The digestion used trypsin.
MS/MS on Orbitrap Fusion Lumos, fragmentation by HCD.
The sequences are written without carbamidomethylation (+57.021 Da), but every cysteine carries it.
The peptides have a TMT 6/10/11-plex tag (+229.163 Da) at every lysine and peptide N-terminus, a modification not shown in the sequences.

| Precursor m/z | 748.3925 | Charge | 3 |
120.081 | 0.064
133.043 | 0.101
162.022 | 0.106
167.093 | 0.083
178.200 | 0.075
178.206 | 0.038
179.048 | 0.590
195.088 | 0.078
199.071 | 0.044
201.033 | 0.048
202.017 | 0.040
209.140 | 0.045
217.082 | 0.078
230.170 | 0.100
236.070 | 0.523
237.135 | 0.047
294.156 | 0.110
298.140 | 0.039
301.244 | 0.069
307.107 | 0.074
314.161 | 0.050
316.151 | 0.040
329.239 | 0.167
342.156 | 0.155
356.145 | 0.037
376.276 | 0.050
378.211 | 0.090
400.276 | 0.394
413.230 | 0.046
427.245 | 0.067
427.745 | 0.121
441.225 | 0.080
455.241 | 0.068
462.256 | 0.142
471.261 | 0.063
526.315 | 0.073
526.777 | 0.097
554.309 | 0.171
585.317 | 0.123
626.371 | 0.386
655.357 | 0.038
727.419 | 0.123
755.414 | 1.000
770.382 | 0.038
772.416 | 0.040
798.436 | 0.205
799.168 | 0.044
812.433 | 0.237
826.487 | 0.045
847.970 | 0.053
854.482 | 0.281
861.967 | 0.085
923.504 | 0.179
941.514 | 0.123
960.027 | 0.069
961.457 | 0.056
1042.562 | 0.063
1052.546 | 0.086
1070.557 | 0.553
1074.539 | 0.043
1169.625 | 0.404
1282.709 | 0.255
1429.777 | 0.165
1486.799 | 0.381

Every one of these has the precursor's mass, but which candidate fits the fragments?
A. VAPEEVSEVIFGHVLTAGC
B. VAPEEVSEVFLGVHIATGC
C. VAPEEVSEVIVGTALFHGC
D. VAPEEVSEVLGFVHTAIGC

A: VAPEEVSEVIFGHVLTAGC. Ion matches (b and y): 18 for A, 14 for B, 13 for C and 15 for D.

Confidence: almost certain
Peak annotations: 179.05 y1, 236.07 y2, 307.11 y3, 961.46 y9, 1074.54 y10, 329.24 b1, 400.28 b2, 626.37 b4, 755.41 b5, 854.48 b6, 941.51 b7, 1070.56 b8, 1169.63 b9, 1282.71 b10, 1429.78 b11, 1486.80 b12, 812.43 b13(2+), 861.97 b14(2+), 923.50 b7-H2O, 1052.55 b8-H2O, 960.03 b16-H2O(2+), 301.24 a1, 727.42 a5, 826.49 a6, 1042.56 a8, 167.09 internal-GH-CO, 195.09 internal-GH, 199.07 internal-SE-H2O, 209.14 internal-HV-CO, 217.08 internal-SE, 237.14 internal-HV, 294.16 internal-GHV, 298.14 internal-APE, 316.15 internal-EVS, 342.16 internal-FGH, 356.15 internal-PEE, 441.23 internal-FGHV, 455.24 internal-IFGH, 120.08 immonium F, 133.04 immonium C(cam), 230.17 intact tag